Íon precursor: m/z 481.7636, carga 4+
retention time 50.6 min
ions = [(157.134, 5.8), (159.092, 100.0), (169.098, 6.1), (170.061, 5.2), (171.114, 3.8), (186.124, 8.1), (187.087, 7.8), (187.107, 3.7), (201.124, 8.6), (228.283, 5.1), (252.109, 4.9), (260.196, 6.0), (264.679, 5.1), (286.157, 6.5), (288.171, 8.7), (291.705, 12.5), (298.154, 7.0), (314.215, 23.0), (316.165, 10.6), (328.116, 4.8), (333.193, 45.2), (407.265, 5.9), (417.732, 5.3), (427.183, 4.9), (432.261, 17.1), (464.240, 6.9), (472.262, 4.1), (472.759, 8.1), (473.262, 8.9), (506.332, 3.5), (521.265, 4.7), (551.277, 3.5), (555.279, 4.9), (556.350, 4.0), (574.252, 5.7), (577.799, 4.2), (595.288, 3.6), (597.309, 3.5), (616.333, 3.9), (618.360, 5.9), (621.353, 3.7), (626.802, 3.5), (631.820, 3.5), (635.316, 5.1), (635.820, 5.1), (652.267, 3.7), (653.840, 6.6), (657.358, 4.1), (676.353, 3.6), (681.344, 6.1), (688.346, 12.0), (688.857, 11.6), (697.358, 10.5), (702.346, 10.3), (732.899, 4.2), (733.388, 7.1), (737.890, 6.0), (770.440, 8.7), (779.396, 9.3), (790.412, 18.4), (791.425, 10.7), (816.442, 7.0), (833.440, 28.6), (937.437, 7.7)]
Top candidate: LK(cam)KEVDINHGDSVVWK, 0.35; alternatively LKK(cam)EVDINHGDSVVWK, 0.35; alternatively (cam)-LKKEVDINHGDSVVWK, 0.15; alternatively none of these, 0.15
The fragments leave the site open.
Protein: Egg-specific protein (693022, Q17219)
Protein positions: 117-132
Taxon: Bombyx mori
Identified fragments for the first candidate: 159.092 = imm W, 169.098 = int. SV-H2O, 187.107 = int. SV, 252.109 = int. NH, 286.157 = int. VW, 316.165 = y2-NH3, 333.193 = y2, 432.261 = y3, 464.240 = y8 2+, 521.265 = y9 2+, 556.350 = b4, 577.799 = y10 2+, 618.360 = y5, 626.802 = y11-NH3 2+, 635.316 = y11 2+, 635.820 = y11 2+ isotope, 653.840 = b11 2+, 688.346 = b12-H2O 2+, 688.857 = b12-NH3 2+, 697.358 = b12 2+, 733.388 = y6, 737.890 = b13-H2O 2+, 770.440 = b6, 790.412 = y7

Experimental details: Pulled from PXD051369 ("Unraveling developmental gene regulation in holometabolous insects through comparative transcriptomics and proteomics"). The sample was obtained from Bombyx mori. Sample conditions: material: whole animal; time: egg, freshly laid (white); stage: egg. Protease: trypsin. MS2 spectra: HCD, acquired on Orbitrap Exploris 480.